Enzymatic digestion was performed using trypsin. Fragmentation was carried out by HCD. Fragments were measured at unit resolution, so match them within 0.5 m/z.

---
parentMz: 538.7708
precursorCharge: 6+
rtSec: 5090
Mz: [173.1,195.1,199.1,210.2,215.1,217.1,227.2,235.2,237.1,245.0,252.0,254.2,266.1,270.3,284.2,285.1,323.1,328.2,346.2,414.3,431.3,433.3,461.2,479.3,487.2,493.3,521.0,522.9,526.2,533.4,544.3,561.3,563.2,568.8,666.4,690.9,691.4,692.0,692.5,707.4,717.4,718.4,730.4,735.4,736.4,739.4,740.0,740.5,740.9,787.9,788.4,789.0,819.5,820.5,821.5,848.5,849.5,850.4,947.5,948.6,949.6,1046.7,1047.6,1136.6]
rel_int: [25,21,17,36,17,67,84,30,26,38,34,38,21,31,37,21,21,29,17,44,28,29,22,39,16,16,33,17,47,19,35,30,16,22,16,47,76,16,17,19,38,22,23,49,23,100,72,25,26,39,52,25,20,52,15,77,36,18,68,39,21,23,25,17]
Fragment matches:
284.2 → y2 +HK
431.3 → y3 +F
544.3 → y4 +I
691.4 → y5 +F
819.5 → y6 +K
1136.6 → y9 +SDD
568.8 → y9^2
690.9 → y11^2 +PF
739.4 → y12^2 +P
787.9 → y13^2 +P
254.2 → b2 +RP
414.3 → b3 +C[Carbamidomethyl]
561.3 → b4 +F
735.4 → b6 +SS
848.5 → b7 +L
947.5 → b8 +V
266.1 → y2-H2O
237.1 → b2-NH3
717.4 → b6-H2O
707.4 → a6
1046.7 → b18^2 or b9
718.4 → b6-H2O+i
736.4 → b6+i
849.5 → b7+i
948.6 → b8+i
Top hit: RPC[Carbamidomethyl]FSSLVVDETYVPPPFSDDKFIFHK 0.99
Formula: C151H219N35O42S | Theoretical neutral mass: 3226.5798 Da | Precursor error: +0.4 ppm | Backbone bonds with an ion: 15 of 26 | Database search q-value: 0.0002 | Order not fixed by the main ion series: R1-P2, V9-V14, P17-F18, S19-D21, H26-K27